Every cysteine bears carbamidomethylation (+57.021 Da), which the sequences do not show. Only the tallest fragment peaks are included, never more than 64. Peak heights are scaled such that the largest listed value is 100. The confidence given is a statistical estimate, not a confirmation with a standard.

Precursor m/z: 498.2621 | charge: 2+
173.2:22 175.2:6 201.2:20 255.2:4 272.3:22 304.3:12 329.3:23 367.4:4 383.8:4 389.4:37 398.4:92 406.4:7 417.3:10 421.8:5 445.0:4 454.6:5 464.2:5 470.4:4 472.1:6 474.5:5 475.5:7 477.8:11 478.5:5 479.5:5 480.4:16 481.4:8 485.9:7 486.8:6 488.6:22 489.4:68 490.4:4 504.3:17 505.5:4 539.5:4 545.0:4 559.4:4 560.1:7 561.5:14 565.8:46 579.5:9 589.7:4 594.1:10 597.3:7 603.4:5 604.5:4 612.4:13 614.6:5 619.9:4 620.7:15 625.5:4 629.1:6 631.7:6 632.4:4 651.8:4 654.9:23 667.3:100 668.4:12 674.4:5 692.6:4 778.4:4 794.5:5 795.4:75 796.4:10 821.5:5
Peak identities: y1 +R 175.2 | y2 +E 304.3 | y3 +I 417.3 | y4 +S 504.3 | y5 +Y 667.3 | y6 +Q 795.4 | y6(2+) 398.4 | b2 +SL 201.2 | b3 +Q 329.3 | b5 +YS 579.5 | b7 +IE 821.5 | y6-NH3 778.4 | y6-H2O(2+) 389.4 | b6-H2O 674.4 | a2 173.2 | precursor-H2O(2+) 489.4 | y4 iso1 505.5 | y5 iso1 668.4 | y6 iso1 796.4
ID: SLQYSIER
Probability: 99%
Mods: none; Molecular formula: C43H70N12O15; Error: +1.3 ppm; Share of listed intensity explained: 59%; Backbone bonds with an ion: 6 of 7; Order not fixed by the main ion series: S1-L2

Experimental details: The specimen is from Magallana gigas. The digest was prepared with trypsin. The fragment scans are low resolution (about ±0.5 m/z).